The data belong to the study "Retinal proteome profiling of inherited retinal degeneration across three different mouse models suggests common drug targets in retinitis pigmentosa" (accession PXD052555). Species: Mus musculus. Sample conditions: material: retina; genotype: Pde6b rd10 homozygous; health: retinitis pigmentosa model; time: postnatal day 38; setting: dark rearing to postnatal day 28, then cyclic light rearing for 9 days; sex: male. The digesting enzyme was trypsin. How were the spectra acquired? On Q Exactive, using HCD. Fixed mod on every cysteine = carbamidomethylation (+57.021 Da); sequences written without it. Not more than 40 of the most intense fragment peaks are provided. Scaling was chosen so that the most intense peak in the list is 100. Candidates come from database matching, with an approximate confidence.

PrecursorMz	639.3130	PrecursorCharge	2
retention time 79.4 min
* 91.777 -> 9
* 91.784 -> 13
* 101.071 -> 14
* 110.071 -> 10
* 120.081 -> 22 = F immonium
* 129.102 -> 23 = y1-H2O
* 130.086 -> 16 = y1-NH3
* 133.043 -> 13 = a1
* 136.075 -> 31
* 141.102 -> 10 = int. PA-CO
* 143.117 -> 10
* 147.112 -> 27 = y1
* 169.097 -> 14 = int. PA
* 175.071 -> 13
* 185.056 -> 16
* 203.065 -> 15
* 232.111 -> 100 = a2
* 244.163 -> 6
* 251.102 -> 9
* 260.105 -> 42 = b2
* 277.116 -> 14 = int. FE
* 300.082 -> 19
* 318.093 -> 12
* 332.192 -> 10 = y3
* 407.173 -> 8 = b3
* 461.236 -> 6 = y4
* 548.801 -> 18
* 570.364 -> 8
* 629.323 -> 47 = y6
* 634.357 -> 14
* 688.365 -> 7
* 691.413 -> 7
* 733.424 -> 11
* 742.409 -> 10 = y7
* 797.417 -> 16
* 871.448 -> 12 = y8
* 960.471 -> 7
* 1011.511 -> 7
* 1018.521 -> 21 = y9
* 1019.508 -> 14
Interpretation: CVFELPAENAK (prob. 99%)
Molecular formula: C56H88N14O18S
Precursor mass error: -0.6 ppm
Bonds covered: 7 of 10
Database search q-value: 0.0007
Protein: Vesicle-associated membrane protein-associated protein B (Vapb, Q9QY76)
Protein positions: 121-131
Measured neutral mass: 1276.611 Da
Stretches of unproven order: C1-V2, P6-A7, N9-A10